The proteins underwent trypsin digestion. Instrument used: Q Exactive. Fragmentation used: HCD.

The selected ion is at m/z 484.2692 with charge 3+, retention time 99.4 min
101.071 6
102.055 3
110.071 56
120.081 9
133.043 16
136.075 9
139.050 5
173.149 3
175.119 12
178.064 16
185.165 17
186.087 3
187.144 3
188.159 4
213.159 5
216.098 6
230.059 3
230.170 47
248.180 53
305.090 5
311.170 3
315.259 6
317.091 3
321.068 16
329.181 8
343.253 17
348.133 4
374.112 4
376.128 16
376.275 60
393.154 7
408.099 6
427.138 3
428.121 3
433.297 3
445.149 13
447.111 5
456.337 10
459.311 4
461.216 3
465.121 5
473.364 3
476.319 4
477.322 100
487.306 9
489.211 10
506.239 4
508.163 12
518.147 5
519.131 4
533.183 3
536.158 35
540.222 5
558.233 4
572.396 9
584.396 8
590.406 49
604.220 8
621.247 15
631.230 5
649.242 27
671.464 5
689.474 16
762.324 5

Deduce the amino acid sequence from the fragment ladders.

The precursor is at m/z 484.2692, its charge is 3+, and its neutral mass is 1449.786 Da.

y series, read from the C-terminus, beginning at water plus a proton (19.018):
y1 376.275: +357.257 = K(+229.16)
y2 477.322: +101.047 = T
y3 590.406: +113.084 = L/I
y4 689.474: +99.068 = V
What remains between the final y ion and the whole peptide (MH+)? 761.32 = an open gap

The b ions, taken from the N-terminus, build up from a proton (1.007):
b2 321.068: +320.061 = tentatively C(+57.02) + C(+57.02)
b3 408.099: +87.031 = S
b4 465.121: +57.022 = G
b5 536.158: +71.037 = A
b6 649.242: +113.084 = L/I
b7 762.324: +113.082 = L/I

So far the sequence reads [320.061 Da]SGALLVLTK(tmt), with masses in place of the unread parts. Leu and Ile weigh the same, so both are written L.

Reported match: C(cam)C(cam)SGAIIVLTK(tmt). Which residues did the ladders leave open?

C(cam)C(cam) accounts for the 320.061 gap (calc. 320.061).
Whole peptide: calculated 1449.789 Da, measured 1449.786.

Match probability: 99%
Ions assigned:
- y1, 376.275
- y2, 477.322
- y3, 590.406
- y4, 689.474
- b2, 321.068
- b3, 408.099
- b4, 465.121
- b5, 536.158
- b6, 649.242
- b7, 762.324
- y2-H2O, 459.311
- y3-H2O, 572.396
- y4-H2O, 671.464
- b4-H2O, 447.111
- b5-H2O, 518.147
- b6-H2O, 631.230
- a1, 133.043
- a5, 508.163
- a6, 621.247
- internal IV-CO, 185.165
- internal IV, 213.159
- internal SGA, 216.098
- internal C(cam)SG, 305.090
- internal SGAI, 329.181
- internal C(cam)SGA, 376.128
- intact tag, 230.170